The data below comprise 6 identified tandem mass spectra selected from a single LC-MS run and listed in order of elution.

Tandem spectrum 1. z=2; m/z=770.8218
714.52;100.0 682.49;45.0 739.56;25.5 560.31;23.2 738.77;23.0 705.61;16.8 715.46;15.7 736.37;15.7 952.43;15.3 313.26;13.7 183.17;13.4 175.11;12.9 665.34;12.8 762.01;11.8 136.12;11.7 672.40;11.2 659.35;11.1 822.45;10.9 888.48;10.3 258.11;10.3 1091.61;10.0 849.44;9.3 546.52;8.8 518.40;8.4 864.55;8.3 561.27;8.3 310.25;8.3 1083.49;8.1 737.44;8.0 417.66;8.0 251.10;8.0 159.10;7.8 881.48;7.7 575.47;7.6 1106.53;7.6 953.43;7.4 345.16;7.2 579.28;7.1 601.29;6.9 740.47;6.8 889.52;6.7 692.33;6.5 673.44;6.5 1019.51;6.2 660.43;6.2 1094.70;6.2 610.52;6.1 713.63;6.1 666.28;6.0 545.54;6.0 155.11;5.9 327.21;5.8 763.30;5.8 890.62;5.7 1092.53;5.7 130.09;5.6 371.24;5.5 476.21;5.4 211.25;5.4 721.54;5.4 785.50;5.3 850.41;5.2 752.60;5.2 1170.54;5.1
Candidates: {"LPGCSMCLAM[+15.9949]NNDR": 0.90}
Neutral mass: 1539.629 Da
Annotation:
714.52;100.0(y_13++) 682.49;45.0(none) 739.56;25.5(none) 560.31;23.2(none) 738.77;23.0(none) 705.61;16.8(none) 715.46;15.7(none) 736.37;15.7(y_6) 952.43;15.3(y_8) 313.26;13.7(none) 183.17;13.4(a_2) 175.11;12.9(y_1) 665.34;12.8(y_5) 762.01;11.8(precursor-H2O++) 136.12;11.7(none) 672.40;11.2(none) 659.35;11.1(none) 822.45;10.9(none) 888.48;10.3(none) 258.11;10.3(none) 1091.61;10.0(none) 849.44;9.3(y_7) 546.52;8.8(none) 518.40;8.4(y_4) 864.55;8.3(none) 561.27;8.3(none) 310.25;8.3(none) 1083.49;8.1(y_9) 737.44;8.0(y_6 isotope) 417.66;8.0(none) 251.10;8.0(none) 159.10;7.8(none) 881.48;7.7(none) 575.47;7.6(none) 1106.53;7.6(none) 953.43;7.4(y_8 isotope) 345.16;7.2(none) 579.28;7.1(none) 601.29;6.9(none) 740.47;6.8(none) 889.52;6.7(none) 692.33;6.5(b_7) 673.44;6.5(none) 1019.51;6.2(none) 660.43;6.2(none) 1094.70;6.2(none) 610.52;6.1(none) 713.63;6.1(none) 666.28;6.0(y_5 isotope) 545.54;6.0(none) 155.11;5.9(none) 327.21;5.8(none) 763.30;5.8(none) 890.62;5.7(none) 1092.53;5.7(none) 130.09;5.6(none) 371.24;5.5(b_4) 476.21;5.4(none) 211.25;5.4(b_2) 721.54;5.4(none) 785.50;5.3(none) 850.41;5.2(y_7 isotope) 752.60;5.2(none) 1170.54;5.1(y_10)

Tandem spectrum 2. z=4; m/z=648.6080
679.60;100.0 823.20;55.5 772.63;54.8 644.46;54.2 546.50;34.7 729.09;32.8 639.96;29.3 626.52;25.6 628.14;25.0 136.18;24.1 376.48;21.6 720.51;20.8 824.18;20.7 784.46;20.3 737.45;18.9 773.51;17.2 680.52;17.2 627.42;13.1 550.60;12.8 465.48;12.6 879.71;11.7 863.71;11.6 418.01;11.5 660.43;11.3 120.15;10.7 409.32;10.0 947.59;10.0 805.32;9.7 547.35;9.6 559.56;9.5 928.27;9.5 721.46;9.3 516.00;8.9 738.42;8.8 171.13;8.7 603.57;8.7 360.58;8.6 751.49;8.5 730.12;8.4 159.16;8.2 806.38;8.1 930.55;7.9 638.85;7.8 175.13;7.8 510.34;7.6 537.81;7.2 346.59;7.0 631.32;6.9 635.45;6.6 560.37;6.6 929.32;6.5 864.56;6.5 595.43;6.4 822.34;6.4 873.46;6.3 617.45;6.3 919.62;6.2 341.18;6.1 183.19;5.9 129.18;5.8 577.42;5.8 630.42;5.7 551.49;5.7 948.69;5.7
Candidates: {"QLERPLPLTSVCYPQDLPRPLR": 0.90}
Neutral mass: 2590.403 Da
Annotation:
679.60;100.0(y_11++) 823.20;55.5(y_14++) 772.63;54.8(y_13++) 644.46;54.2(precursor-H2O++++) 546.50;34.7(y_9++) 729.09;32.8(y_12++) 639.96;29.3(none) 626.52;25.6(none) 628.14;25.0(y_10++) 136.18;24.1(imm Y) 376.48;21.6(y_6++) 720.51;20.8(none) 824.18;20.7(none) 784.46;20.3(y_20+++) 737.45;18.9(b_6) 773.51;17.2(none) 680.52;17.2(none) 627.42;13.1(none) 550.60;12.8(none) 465.48;12.6(none) 879.71;11.7(y_15++) 863.71;11.6(b_15++) 418.01;11.5(b_7++) 660.43;11.3(b_12-H2O++) 120.15;10.7(none) 409.32;10.0(none) 947.59;10.0(b_8) 805.32;9.7(none) 547.35;9.6(none) 559.56;9.5(none) 928.27;9.5(y_16++) 721.46;9.3(none) 516.00;8.9(none) 738.42;8.8(b_6 isotope) 171.13;8.7(none) 603.57;8.7(none) 360.58;8.6(none) 751.49;8.5(y_6) 730.12;8.4(none) 159.16;8.2(none) 806.38;8.1(none) 930.55;7.9(b_8-NH3) 638.85;7.8(none) 175.13;7.8(y_1) 510.34;7.6(b_4-NH3) 537.81;7.2(none) 346.59;7.0(none) 631.32;6.9(none) 635.45;6.6(none) 560.37;6.6(none) 929.32;6.5(none) 864.56;6.5(none) 595.43;6.4(none) 822.34;6.4(none) 873.46;6.3(none) 617.45;6.3(none) 919.62;6.2(none) 341.18;6.1(none) 183.19;5.9(none) 129.18;5.8(none) 577.42;5.8(none) 630.42;5.7(none) 551.49;5.7(none) 948.69;5.7(b_8 isotope)

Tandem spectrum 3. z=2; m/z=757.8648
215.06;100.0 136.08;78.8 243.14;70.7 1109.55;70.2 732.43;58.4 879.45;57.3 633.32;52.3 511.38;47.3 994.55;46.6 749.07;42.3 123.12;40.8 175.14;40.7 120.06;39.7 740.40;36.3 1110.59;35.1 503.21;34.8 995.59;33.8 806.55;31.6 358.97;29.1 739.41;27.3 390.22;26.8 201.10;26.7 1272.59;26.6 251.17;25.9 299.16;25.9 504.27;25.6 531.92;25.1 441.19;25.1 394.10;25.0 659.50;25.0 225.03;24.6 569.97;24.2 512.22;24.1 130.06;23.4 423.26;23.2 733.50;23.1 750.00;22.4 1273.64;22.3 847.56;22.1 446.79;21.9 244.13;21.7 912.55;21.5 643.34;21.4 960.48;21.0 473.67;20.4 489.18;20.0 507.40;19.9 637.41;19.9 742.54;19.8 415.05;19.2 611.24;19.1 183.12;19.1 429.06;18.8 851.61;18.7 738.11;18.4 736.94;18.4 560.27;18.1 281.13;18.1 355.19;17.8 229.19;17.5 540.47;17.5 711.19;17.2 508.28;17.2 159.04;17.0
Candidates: {"IEYDDFVECLLR": 0.90}
Neutral mass: 1513.715 Da
Annotation:
215.06;100.0(a_2) 136.08;78.8(imm Y) 243.14;70.7(b_2) 1109.55;70.2(y_9) 732.43;58.4(y_6) 879.45;57.3(y_7) 633.32;52.3(y_5) 511.38;47.3(none) 994.55;46.6(y_8) 749.07;42.3(precursor-H2O++) 123.12;40.8(none) 175.14;40.7(y_1) 120.06;39.7(imm F) 740.40;36.3(none) 1110.59;35.1(y_9 isotope) 503.21;34.8(b_4-H2O) 995.59;33.8(y_8 isotope) 806.55;31.6(none) 358.97;29.1(none) 739.41;27.3(none) 390.22;26.8(none) 201.10;26.7(none) 1272.59;26.6(y_10) 251.17;25.9(none) 299.16;25.9(none) 504.27;25.6(y_4) 531.92;25.1(none) 441.19;25.1(none) 394.10;25.0(none) 659.50;25.0(none) 225.03;24.6(none) 569.97;24.2(none) 512.22;24.1(none) 130.06;23.4(none) 423.26;23.2(none) 733.50;23.1(y_6 isotope) 750.00;22.4(none) 1273.64;22.3(y_10 isotope) 847.56;22.1(none) 446.79;21.9(none) 244.13;21.7(none) 912.55;21.5(none) 643.34;21.4(none) 960.48;21.0(none) 473.67;20.4(none) 489.18;20.0(none) 507.40;19.9(none) 637.41;19.9(none) 742.54;19.8(none) 415.05;19.2(none) 611.24;19.1(none) 183.12;19.1(none) 429.06;18.8(none) 851.61;18.7(none) 738.11;18.4(none) 736.94;18.4(none) 560.27;18.1(none) 281.13;18.1(none) 355.19;17.8(none) 229.19;17.5(none) 540.47;17.5(none) 711.19;17.2(none) 508.28;17.2(none) 159.04;17.0(none)

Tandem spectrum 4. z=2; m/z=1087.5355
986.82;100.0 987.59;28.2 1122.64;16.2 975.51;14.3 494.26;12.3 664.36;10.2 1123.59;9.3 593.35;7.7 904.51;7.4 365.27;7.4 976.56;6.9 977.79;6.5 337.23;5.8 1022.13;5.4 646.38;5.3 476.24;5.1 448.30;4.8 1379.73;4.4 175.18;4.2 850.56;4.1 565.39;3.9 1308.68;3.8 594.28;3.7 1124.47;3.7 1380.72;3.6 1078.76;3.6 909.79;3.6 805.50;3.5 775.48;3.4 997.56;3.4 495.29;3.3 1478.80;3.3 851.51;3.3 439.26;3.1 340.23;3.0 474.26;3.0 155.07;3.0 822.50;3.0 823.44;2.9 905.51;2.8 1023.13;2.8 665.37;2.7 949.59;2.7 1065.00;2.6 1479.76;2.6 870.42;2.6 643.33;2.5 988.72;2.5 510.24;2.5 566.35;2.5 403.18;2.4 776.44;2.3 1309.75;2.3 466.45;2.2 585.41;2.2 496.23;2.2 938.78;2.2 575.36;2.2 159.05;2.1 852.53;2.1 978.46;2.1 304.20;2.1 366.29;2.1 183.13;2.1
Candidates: {"MAPGPLEVAWFAEETAAVER": 0.99}
Share of listed intensity explained: 53%
Backbone bonds with an ion: 13 of 19
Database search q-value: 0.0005
Neutral mass: 2173.056 Da
Order taken from the database: P3-E7, T15-A16, E19-R20
Annotation:
986.82;100.0(y_18++) 987.59;28.2(none) 1122.64;16.2(y_10) 975.51;14.3(y_9) 494.26;12.3(none) 664.36;10.2(none) 1123.59;9.3(y_10 isotope) 593.35;7.7(none) 904.51;7.4(y_8) 365.27;7.4(none) 976.56;6.9(y_9 isotope) 977.79;6.5(none) 337.23;5.8(none) 1022.13;5.4(y_19++) 646.38;5.3(y_6) 476.24;5.1(none) 448.30;4.8(none) 1379.73;4.4(y_12) 175.18;4.2(none) 850.56;4.1(none) 565.39;3.9(none) 1308.68;3.8(y_11) 594.28;3.7(none) 1124.47;3.7(none) 1380.72;3.6(y_12 isotope) 1078.76;3.6(precursor-H2O++) 909.79;3.6(none) 805.50;3.5(none) 775.48;3.4(y_7) 997.56;3.4(none) 495.29;3.3(none) 1478.80;3.3(y_13) 851.51;3.3(none) 439.26;3.1(none) 340.23;3.0(none) 474.26;3.0(y_4) 155.07;3.0(none) 822.50;3.0(none) 823.44;2.9(none) 905.51;2.8(y_8 isotope) 1023.13;2.8(none) 665.37;2.7(none) 949.59;2.7(none) 1065.00;2.6(none) 1479.76;2.6(y_13 isotope) 870.42;2.6(none) 643.33;2.5(none) 988.72;2.5(none) 510.24;2.5(none) 566.35;2.5(none) 403.18;2.4(y_3) 776.44;2.3(none) 1309.75;2.3(y_11 isotope) 466.45;2.2(none) 585.41;2.2(none) 496.23;2.2(none) 938.78;2.2(none) 575.36;2.2(none) 159.05;2.1(imm W) 852.53;2.1(none) 978.46;2.1(none) 304.20;2.1(y_2) 366.29;2.1(none) 183.13;2.1(none)

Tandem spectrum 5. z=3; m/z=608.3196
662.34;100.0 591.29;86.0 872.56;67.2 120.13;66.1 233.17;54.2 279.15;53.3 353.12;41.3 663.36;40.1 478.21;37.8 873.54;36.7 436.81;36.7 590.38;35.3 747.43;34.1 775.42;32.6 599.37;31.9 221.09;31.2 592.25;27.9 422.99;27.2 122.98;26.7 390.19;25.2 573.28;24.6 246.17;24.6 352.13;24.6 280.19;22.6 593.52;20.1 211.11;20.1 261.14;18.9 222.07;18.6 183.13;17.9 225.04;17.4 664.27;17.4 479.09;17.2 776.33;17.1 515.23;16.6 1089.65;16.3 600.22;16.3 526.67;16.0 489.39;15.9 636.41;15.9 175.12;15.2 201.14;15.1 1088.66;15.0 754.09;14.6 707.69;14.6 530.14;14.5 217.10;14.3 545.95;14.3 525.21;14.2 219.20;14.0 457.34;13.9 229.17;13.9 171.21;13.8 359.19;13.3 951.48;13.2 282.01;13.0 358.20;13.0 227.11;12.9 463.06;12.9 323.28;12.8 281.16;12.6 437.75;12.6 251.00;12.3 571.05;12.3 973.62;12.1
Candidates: {"FIEVFVDTPLAICEAR": 0.90}
Neutral mass: 1821.937 Da
Annotation:
662.34;100.0(y_6) 591.29;86.0(y_5) 872.56;67.2(y_8) 120.13;66.1(imm F) 233.17;54.2(a_2) 279.15;53.3(none) 353.12;41.3(none) 663.36;40.1(y_6 isotope) 478.21;37.8(y_4) 873.54;36.7(y_8 isotope) 436.81;36.7(y_8++) 590.38;35.3(none) 747.43;34.1(none) 775.42;32.6(y_7) 599.37;31.9(none) 221.09;31.2(none) 592.25;27.9(y_5 isotope) 422.99;27.2(none) 122.98;26.7(none) 390.19;25.2(b_3) 573.28;24.6(y_5-H2O) 246.17;24.6(y_2) 352.13;24.6(none) 280.19;22.6(none) 593.52;20.1(none) 211.11;20.1(none) 261.14;18.9(b_2) 222.07;18.6(none) 183.13;17.9(none) 225.04;17.4(none) 664.27;17.4(none) 479.09;17.2(none) 776.33;17.1(y_7 isotope) 515.23;16.6(none) 1089.65;16.3(none) 600.22;16.3(none) 526.67;16.0(none) 489.39;15.9(b_4) 636.41;15.9(b_5) 175.12;15.2(y_1) 201.14;15.1(none) 1088.66;15.0(y_10) 754.09;14.6(none) 707.69;14.6(none) 530.14;14.5(none) 217.10;14.3(none) 545.95;14.3(none) 525.21;14.2(none) 219.20;14.0(none) 457.34;13.9(none) 229.17;13.9(y_2-NH3) 171.21;13.8(none) 359.19;13.3(none) 951.48;13.2(b_8) 282.01;13.0(none) 358.20;13.0(y_3-NH3) 227.11;12.9(none) 463.06;12.9(none) 323.28;12.8(none) 281.16;12.6(none) 437.75;12.6(none) 251.00;12.3(none) 571.05;12.3(none) 973.62;12.1(y_9)

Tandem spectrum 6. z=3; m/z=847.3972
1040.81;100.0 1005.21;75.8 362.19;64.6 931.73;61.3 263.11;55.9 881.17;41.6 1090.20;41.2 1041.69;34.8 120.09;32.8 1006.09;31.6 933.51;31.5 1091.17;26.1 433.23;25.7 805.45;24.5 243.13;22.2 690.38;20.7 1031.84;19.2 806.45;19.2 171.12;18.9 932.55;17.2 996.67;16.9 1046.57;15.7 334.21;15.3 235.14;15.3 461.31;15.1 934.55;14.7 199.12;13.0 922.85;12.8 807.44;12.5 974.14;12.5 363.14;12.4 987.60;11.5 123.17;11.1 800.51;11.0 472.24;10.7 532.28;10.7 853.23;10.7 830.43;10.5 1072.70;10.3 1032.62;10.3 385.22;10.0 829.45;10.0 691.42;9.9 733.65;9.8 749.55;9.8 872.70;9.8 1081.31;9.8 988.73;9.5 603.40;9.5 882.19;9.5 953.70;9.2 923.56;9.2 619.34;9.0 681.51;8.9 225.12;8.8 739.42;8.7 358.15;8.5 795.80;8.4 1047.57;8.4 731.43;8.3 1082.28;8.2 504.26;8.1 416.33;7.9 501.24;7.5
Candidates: {"FDVVAFTGNEVEWIKDAFNDHS": 0.99}
Share of listed intensity explained: 60%
Backbone bonds with an ion: 15 of 21
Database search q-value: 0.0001
Neutral mass: 2539.170 Da
Order taken from the database: F1-D2, G8-V11, E12-W13, H21-S22
Annotation:
1040.81;100.0(y_18++) 1005.21;75.8(y_17++) 362.19;64.6(b_3) 931.73;61.3(y_16++) 263.11;55.9(b_2) 881.17;41.6(y_15++) 1090.20;41.2(y_19++) 1041.69;34.8(none) 120.09;32.8(imm F) 1006.09;31.6(none) 933.51;31.5(y_8) 1091.17;26.1(none) 433.23;25.7(none) 805.45;24.5(y_7) 243.13;22.2(y_2) 690.38;20.7(y_6) 1031.84;19.2(none) 806.45;19.2(none) 171.12;18.9(none) 932.55;17.2(none) 996.67;16.9(none) 1046.57;15.7(y_9) 334.21;15.3(a_3) 235.14;15.3(a_2) 461.31;15.1(b_4) 934.55;14.7(y_8 isotope) 199.12;13.0(none) 922.85;12.8(none) 807.44;12.5(none) 974.14;12.5(none) 363.14;12.4(b_3 isotope) 987.60;11.5(none) 123.17;11.1(none) 800.51;11.0(none) 472.24;10.7(y_4) 532.28;10.7(b_5) 853.23;10.7(none) 830.43;10.5(none) 1072.70;10.3(none) 1032.62;10.3(none) 385.22;10.0(none) 829.45;10.0(none) 691.42;9.9(y_6 isotope) 733.65;9.8(none) 749.55;9.8(none) 872.70;9.8(none) 1081.31;9.8(none) 988.73;9.5(none) 603.40;9.5(none) 882.19;9.5(none) 953.70;9.2(none) 923.56;9.2(a_9) 619.34;9.0(y_5) 681.51;8.9(y_11++) 225.12;8.8(y_2-H2O) 739.42;8.7(none) 358.15;8.5(y_3) 795.80;8.4(none) 1047.57;8.4(y_9 isotope) 731.43;8.3(none) 1082.28;8.2(none) 504.26;8.1(none) 416.33;7.9(none) 501.24;7.5(none)

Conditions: Digestion was done with trypsin. Instrument = Orbitrap Fusion; fragmentation = HCD. The fragment scans are low resolution (about ±0.5 m/z).